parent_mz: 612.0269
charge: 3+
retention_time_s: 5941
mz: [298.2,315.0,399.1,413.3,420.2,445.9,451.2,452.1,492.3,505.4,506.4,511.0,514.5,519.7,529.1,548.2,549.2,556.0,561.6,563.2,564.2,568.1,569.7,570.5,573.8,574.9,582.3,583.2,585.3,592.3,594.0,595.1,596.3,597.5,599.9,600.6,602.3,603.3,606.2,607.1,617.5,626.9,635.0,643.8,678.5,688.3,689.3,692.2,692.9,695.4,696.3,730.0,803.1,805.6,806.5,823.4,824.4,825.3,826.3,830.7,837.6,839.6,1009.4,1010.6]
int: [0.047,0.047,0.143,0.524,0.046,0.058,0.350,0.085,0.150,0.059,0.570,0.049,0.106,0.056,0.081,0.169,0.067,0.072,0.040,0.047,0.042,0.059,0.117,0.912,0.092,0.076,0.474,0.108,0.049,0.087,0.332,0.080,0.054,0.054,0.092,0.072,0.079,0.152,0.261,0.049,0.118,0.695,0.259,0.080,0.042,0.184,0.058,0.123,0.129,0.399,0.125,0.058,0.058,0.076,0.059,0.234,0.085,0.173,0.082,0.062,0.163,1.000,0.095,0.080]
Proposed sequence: (+304.21)-ALQAHWQLMK(+304.21)
Estimated probability: 99%
PTMs: a TMTpro tag on the N-terminus and a TMTpro tag on K10
Molecular formula: C72[13C]14H138N18[15N]4O19S
Monoisotopic mass: 1833.0580 Da
Explained intensity: 54%
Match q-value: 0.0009
From protein: Microspherule protein 1 (MCRS1, Q96EZ8)
Position in protein: 250-259
Species: Homo sapiens
Measured neutral mass: 1833.059 Da
Explained peaks: y(1) = 451.2, y(2) = 582.3, y(3) = 695.4, y(4) = 823.4, y(5)++ = 505.4, y(6)++ = 573.8, y(9)++ = 730.0, b(4) = 688.3, b(5) = 825.3, b(5)++ = 413.3, b(6)++ = 506.4, b(7)++ = 570.5, b(8)++ = 626.9, b(9)++ = 692.9, precursor-H2O+++ = 606.2, y(1) iso1 = 452.1, y(2) iso1 = 583.2, b(4) iso1 = 689.3, y(3) iso1 = 696.3, y(4) iso1 = 824.4, b(5) iso1 = 826.3

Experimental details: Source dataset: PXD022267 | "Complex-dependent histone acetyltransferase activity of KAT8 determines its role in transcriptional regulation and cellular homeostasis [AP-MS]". The sample was prepared from Homo sapiens. Experimental condition: strain: THP-1; material: cells, anti-FLAG immunoprecipitate; treatment: anti-FLAG pull-down; mixed bait: parental, FLAG-KANSL2, FLAG-KANSL3, FLAG-KAT8. Digestion: trypsin. MS instrument: Orbitrap Fusion Lumos | fragmentation: CID. Fragment tolerance: 0.5 m/z.